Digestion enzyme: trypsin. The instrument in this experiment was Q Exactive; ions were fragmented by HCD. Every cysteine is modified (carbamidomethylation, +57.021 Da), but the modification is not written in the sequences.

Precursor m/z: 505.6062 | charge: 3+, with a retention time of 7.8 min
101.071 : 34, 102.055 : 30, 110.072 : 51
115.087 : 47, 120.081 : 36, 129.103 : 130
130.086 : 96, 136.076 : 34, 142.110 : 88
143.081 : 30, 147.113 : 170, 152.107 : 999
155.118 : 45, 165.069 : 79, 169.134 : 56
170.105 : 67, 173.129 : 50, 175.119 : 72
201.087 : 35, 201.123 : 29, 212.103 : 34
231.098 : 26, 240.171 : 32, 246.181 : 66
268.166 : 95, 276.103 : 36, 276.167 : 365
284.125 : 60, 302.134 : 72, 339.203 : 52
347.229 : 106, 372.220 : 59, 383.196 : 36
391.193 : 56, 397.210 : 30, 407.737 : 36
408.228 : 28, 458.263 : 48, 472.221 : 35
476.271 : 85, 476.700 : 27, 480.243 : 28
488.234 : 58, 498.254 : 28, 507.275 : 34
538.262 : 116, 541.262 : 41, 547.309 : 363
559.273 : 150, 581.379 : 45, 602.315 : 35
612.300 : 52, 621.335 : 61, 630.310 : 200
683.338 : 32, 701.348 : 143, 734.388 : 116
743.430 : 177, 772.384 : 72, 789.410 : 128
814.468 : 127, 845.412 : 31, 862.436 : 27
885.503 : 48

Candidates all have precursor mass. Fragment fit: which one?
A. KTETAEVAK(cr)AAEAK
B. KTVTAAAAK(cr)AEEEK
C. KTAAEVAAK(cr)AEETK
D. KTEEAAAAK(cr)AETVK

Option D. Compare the matched b and y ions: 1 for A, 1 for B, 2 for C and 15 for D.

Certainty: 99%
Marked peaks:
* 102.055 = immonium E
* 129.103 = y1-18
* 130.086 = y1-17
* 147.113 = y1
* 246.181 = y2
* 284.125 = internal AET-18
* 302.134 = internal AET
* 339.203 = internal AAK(cr)
* 347.229 = y3
* 372.220 = y6(2+)
* 397.210 = internal K(cr)AE
* 407.737 = y7(2+)
* 458.263 = y4-18
* 476.271 = y4
* 488.234 = b4
* 498.254 = internal K(cr)AET
* 541.262 = b5-18
* 547.309 = y5
* 559.273 = b5
* 602.315 = a6
* 612.300 = b6-18
* 630.310 = b6
* 683.338 = b7-18
* 701.348 = b7
* 743.430 = y6
* 772.384 = b8
* 814.468 = y7
* 885.503 = y8